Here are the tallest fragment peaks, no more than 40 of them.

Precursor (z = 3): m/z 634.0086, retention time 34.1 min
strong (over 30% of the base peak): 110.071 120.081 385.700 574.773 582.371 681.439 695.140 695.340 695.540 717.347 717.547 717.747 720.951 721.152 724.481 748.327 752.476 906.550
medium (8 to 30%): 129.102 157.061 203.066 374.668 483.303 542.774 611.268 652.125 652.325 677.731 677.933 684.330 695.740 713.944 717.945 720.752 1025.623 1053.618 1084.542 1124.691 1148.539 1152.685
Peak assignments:
ion	m/z
y5	611.268
y6	748.327
y6^2+	374.668
y10	1148.539
y10^2+	574.773
b4	483.303
b5	582.371
b6	681.439
b7	752.476
b9	906.550
b10	1053.618
b11	1152.685
y1-H2O	129.102
y6-CH4SO	684.330
y10-CH4SO	1084.542
y10-CH4SO^2+	542.774
a7	724.481
a10	1025.623
a11	1124.691
immonium H	110.071
immonium F	120.081
ID: IRVNVVAPGFVHTDM(ox)TK (99%)
Mods: oxidation on M15
Error: +0.2 ppm
Intensity explained: 52%
Bond coverage: 8 of 16
Protein match: 3-oxoacyl-[acyl-carrier-protein] reductase (CBR4, Q8N4T8)
Neutral mass: 1899.004 Da
Residues whose order the peaks leave open: I1-N4, P8-G9, T13-K17

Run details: Organism: Homo sapiens. Conditions of this sample: material: right atrium biopsy; clinical group: mitral valve regurgitation; fraction: 5. The protease here was trypsin. Spectra from Q Exactive, fragmentation method HCD.